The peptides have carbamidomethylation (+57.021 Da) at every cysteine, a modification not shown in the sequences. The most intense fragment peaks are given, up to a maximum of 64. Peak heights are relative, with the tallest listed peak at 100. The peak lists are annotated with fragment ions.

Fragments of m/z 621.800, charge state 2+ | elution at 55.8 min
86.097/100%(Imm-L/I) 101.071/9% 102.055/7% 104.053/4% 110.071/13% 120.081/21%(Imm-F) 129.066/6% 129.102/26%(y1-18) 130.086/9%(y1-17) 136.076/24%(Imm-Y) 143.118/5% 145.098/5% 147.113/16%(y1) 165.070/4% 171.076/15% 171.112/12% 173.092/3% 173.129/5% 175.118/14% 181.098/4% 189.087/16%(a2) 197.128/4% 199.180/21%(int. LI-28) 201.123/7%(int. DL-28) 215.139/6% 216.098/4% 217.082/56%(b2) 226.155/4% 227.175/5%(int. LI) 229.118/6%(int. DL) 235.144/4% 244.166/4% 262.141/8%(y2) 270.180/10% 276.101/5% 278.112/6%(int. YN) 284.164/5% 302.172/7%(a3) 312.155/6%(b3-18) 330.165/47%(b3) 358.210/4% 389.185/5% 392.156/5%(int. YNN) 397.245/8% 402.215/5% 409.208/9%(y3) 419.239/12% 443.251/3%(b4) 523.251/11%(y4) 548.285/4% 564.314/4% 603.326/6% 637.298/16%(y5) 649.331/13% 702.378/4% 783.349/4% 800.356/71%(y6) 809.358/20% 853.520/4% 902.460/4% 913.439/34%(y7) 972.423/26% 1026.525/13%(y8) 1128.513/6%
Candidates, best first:
1. TDLIYNNFDK - 90%
PTMs: none | Bond coverage: 8 of 9 | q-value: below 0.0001

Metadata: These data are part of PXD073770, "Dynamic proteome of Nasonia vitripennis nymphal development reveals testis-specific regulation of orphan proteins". The sample was obtained from Nasonia vitripennis. Cleavage enzyme: trypsin. For these measurements the instrument was Q Exactive HF.